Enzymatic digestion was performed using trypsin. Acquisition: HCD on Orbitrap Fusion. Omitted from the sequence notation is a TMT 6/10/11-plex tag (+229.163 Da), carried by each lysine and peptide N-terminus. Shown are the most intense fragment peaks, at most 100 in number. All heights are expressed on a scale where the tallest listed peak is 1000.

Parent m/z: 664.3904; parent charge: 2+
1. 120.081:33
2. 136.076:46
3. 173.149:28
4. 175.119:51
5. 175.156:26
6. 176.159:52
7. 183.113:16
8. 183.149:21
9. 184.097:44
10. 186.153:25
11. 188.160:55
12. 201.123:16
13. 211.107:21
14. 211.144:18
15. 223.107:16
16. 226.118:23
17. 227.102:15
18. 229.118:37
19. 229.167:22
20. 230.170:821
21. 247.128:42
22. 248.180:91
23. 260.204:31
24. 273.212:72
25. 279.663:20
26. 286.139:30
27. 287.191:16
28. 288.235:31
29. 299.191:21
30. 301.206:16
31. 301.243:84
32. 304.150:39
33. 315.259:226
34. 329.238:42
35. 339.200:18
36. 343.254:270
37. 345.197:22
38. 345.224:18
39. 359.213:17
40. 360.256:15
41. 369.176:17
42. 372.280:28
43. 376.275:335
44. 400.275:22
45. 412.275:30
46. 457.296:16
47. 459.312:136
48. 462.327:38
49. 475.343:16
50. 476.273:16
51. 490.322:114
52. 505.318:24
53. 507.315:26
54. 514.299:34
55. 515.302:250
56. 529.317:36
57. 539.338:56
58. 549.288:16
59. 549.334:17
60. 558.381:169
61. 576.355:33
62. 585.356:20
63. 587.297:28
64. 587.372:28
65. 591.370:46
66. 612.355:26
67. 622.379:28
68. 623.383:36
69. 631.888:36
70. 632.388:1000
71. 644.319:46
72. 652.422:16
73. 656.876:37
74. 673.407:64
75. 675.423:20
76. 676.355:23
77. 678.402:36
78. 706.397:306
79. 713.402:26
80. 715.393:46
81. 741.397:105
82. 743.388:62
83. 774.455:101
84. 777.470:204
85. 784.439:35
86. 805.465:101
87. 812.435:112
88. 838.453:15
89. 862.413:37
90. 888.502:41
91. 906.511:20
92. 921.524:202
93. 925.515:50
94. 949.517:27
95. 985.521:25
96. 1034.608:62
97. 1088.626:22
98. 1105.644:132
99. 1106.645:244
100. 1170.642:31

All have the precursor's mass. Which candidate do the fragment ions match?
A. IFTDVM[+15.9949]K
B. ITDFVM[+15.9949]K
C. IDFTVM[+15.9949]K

Chosen: A (IFTDVM[+15.9949]K). Ion matches (b and y): 9 for A, 6 for B and 6 for C.

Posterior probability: 0.99
Ions assigned: imm(F) = 120.081; cleaved tag = 230.170; a1 = 315.259; b1 = 343.254; y1 = 376.275; y2-64 = 459.312; a2 = 462.327; b2 = 490.322; y3-64 = 558.381; b3 = 591.370; y3 = 622.379; p-64^2+ = 632.388; y4-64 = 673.407; a4 = 678.402; b4 = 706.397; y5-64 = 774.455; a5 = 777.470; b5 = 805.465; y5 = 838.453; b6-64 = 888.502; y6-64 = 921.524; y6 = 985.521